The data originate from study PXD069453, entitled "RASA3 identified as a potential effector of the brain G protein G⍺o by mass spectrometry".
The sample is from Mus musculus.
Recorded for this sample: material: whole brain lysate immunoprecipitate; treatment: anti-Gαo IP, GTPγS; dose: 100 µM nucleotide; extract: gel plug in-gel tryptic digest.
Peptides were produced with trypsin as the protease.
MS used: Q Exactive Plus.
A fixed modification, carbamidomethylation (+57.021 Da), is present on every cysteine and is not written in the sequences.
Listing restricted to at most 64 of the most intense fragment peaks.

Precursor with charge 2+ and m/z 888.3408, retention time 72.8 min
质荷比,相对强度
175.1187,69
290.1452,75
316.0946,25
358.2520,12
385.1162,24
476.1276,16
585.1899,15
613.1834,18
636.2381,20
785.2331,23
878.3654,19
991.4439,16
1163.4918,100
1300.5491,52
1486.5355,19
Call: (+26)-ECCHGDLLECADDR - 0.90
Mods: an acetaldehyde adduct on the N-terminus
Calculated mass: 1774.6709 Da
Precursor mass error: -2.2 ppm
Bonds covered: 8 of 13
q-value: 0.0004
Observed mass: 1774.667 Da
Order not shown by the fragments: E1-C2, G5-D6, L8-E9, C10-D12
Explained peaks:
m/z 1163.4918: y10
m/z 290.1452: y2
m/z 175.1187: y1
m/z 1300.5491: y11
m/z 316.0946: b2
m/z 785.2331: b6
m/z 636.2381: y5
m/z 1486.5355: b12
m/z 878.3654: y7
m/z 613.1834: b4
m/z 476.1276: b3
m/z 991.4439: y8
m/z 585.1899: a4